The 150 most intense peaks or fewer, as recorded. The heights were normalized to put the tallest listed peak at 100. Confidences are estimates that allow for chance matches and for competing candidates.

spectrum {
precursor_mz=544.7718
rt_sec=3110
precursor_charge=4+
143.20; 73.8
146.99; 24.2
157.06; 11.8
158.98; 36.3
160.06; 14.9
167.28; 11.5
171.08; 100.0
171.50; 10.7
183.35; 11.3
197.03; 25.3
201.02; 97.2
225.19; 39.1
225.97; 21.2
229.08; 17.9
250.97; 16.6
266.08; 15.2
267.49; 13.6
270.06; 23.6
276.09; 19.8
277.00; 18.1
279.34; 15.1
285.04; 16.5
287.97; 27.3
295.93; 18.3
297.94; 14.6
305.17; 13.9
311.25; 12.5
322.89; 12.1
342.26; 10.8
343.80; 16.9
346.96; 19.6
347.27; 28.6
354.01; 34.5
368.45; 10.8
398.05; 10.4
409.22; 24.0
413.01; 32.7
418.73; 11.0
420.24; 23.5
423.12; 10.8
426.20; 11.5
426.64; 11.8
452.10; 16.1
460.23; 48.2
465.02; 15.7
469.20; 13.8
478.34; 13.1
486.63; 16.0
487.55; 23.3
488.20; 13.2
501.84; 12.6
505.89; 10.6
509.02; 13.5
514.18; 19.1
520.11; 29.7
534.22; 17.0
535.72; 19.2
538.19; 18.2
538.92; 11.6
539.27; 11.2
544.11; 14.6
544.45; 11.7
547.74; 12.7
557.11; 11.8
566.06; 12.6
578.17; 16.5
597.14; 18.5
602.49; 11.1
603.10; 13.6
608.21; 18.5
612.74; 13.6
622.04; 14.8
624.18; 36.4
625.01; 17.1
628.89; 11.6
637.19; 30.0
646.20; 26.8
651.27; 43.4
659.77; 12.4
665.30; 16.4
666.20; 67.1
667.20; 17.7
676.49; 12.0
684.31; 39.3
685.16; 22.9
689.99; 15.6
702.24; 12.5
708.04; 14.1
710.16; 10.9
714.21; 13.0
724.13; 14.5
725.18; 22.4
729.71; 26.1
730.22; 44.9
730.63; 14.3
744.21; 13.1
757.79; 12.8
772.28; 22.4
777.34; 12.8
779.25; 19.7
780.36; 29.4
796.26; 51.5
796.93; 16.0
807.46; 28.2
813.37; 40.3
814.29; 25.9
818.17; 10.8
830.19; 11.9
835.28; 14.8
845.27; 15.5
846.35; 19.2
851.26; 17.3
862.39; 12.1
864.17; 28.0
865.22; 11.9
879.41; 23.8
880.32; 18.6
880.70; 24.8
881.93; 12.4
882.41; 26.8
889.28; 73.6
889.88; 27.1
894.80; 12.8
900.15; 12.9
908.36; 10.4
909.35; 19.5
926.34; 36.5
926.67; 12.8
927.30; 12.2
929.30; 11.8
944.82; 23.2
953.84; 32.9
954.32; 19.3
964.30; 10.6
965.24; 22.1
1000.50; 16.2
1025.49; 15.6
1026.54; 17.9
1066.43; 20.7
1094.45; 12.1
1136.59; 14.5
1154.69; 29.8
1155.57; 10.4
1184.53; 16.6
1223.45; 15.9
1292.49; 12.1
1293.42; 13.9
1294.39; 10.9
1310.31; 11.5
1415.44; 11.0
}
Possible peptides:
1) VAVEWDQGHEVLESHLAEK: 99%
Chemical formula: C96H146N26O32
Theoretical neutral mass: 2175.0596 Da
Precursor error: -0.7 ppm
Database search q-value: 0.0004
Residues whose order the peaks leave open: V1-A2, D6-E10, S14-H15, L16-A17
Explained peaks:
ion	m/z
a2	143.20
y1	146.99
imm W	158.98
b2	171.08
b3	270.06
y2	276.09
y4	460.23
y6	684.31
y6 M+1	685.16
y14++	796.26
y7	813.37
y7 M+1	814.29
y15++	889.28
y8	926.34
y16++	953.84
y9	1025.49

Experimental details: Proteins were proteolysed with trypsin. Which fragmentation method? HCD. Fragments were measured at unit resolution, so match them within 0.5 m/z.